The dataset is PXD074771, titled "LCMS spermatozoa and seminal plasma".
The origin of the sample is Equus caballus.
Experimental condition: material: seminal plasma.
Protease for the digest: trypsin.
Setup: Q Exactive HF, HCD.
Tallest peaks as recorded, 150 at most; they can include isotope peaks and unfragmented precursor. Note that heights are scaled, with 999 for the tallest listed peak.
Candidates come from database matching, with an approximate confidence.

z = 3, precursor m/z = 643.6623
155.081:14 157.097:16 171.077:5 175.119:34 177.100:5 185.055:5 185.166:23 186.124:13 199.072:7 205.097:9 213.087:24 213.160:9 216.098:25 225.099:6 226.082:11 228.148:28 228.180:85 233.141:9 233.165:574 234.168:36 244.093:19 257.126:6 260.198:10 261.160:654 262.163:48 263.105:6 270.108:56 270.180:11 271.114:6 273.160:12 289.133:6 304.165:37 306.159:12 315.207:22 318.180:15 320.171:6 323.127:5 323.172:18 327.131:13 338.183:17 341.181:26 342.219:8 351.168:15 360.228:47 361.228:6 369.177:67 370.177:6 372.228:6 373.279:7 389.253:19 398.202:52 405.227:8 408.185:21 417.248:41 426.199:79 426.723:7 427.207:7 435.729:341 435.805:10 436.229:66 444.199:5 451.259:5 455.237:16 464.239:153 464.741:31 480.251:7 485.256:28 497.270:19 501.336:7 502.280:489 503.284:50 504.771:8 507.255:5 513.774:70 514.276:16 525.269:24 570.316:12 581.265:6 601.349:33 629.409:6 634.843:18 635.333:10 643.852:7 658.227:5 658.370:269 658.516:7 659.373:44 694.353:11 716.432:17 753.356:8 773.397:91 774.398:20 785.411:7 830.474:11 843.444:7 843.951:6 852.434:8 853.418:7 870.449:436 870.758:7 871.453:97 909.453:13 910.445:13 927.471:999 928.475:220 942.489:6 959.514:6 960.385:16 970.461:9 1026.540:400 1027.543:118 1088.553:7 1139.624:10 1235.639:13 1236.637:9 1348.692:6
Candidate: NELSHIFEENSQQLLK
Posterior probability: 90%
Modifications: none
Elemental formula: C84H133N23O29
Mass error: +0.6 ppm
Protein match: Defensin beta 129 (DEFB129, F6ZHP3)
Protein positions: 69-84
Residues whose order the peaks leave open: N1-E2, L3-H5, L15-K16
Peak assignments:
a2 216.098
b2-H2O 226.082
b2 244.093
y2 260.198
y5(2+) 315.207
y3 373.279
b4-H2O 426.199
y4 501.336
b5 581.265
b6 694.353
y6 716.432
y7 830.474
y14(2+) 843.444
y14(2+) M+1 843.951
y8-NH3 942.489
y8 959.514
b8 970.461
y9 1088.553
y10 1235.639
y10 M+1 1236.637
Looks chimeric with: FLVGPDGVPVMR/2 at m/z 643.85, with y1 175.119, b2 261.160, y2 306.159, b3 360.228, y3 405.227, b4 417.248, y4 502.280, y5 601.349, y6 658.370, y7 773.397, y8 870.449, y9 927.471, y10 1026.540, y11 1139.624